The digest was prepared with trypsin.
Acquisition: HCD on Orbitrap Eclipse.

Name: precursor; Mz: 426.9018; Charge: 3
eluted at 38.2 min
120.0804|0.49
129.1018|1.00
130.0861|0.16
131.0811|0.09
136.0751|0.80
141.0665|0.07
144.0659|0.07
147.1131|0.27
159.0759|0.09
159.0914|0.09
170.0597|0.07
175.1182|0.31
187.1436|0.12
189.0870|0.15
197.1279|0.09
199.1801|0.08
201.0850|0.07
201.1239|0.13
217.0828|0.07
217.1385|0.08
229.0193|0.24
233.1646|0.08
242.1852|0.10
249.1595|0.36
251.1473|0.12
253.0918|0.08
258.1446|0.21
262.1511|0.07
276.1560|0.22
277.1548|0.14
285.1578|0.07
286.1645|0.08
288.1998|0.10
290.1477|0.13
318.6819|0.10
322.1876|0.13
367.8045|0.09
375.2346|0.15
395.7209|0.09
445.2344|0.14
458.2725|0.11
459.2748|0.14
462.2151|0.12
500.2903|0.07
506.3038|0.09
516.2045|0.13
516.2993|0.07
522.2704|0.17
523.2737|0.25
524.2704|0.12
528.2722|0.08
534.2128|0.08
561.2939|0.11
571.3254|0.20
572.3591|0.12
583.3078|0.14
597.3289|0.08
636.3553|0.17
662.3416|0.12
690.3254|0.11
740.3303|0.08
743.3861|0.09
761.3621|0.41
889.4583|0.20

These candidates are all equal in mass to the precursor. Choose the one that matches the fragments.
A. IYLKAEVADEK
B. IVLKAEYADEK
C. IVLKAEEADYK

The peptide is IYLKAEVADEK (A).

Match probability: 99%
Annotation: 129.1018 (y1-H2O+), 130.0861 (y1-NH3+), 136.0751 (imm(Y)), 147.1131 (y1+), 249.1595 (a2+), 258.1446 (y2-H2O+), 276.1560 (y2+), 277.1548 (b2+), 445.2344 (y8++), 462.2151 (y4+), 561.2939 (y5+), 583.3078 (y10++), 690.3254 (y6+), 761.3621 (y7+), 889.4583 (y8+)